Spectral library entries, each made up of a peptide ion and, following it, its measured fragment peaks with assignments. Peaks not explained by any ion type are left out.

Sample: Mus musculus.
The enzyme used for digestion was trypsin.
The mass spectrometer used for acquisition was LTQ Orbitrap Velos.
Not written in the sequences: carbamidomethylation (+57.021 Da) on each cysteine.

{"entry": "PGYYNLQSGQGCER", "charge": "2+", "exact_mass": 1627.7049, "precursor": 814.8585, "masses": [101.0709, 102.0549, 112.0869, 127.0866, 133.0430, 136.0757, 155.0815, 158.0923, 175.1190, 193.0972, 200.1398, 221.0925, 228.1335, 262.0858, 273.1206, 278.1134, 290.0806, 290.1499, 299.1390, 304.1610, 318.1448, 327.1330, 384.1526, 391.1984, 441.1741, 447.1649, 453.2141, 464.1914, 481.2087, 504.1864, 521.2133, 578.2253, 595.2505, 632.2487, 649.2756, 680.3428, 689.2660, 706.2939, 708.3372, 776.2990, 793.3254, 903.3690, 904.3583, 921.3842, 1034.4678, 1131.4823, 1148.5115, 1294.5444, 1311.5741, 1474.6321, 1531.6611], "heights": [5, 18, 9, 15, 26, 92, 100, 5, 34, 7, 4, 3, 3, 5, 4, 16, 7, 14, 13, 6, 70, 5, 4, 4, 9, 4, 24, 3, 21, 7, 13, 12, 9, 4, 5, 6, 5, 24, 6, 7, 54, 8, 21, 52, 33, 9, 38, 3, 24, 5, 8], "assignment": ["Q immonium", "E immonium", "R-NH3 immonium", "a2", "C(cam) immonium", "Y immonium", "b2", "y1-NH3", "y1", "GY-CO internal", "NL-CO internal", "GY internal", "NL internal", "CE-CO internal", "QSG internal", "YN internal", "CE internal", "a3", "YY-CO internal", "y2", "b3", "YY internal", "GYY internal", "YNL internal", "YYN internal", "y3-NH3", "a4", "y3", "b4", "y4-NH3", "y4", "b5-NH3", "b5", "y5-NH3", "y5", "a6", "y6-NH3", "y6", "b6", "y7-NH3", "y7", "y8-H2O", "y8-NH3", "y8", "y9", "y10-NH3", "y10", "y11-NH3", "y11", "y12", "y13"]}
Posterior probability: 99%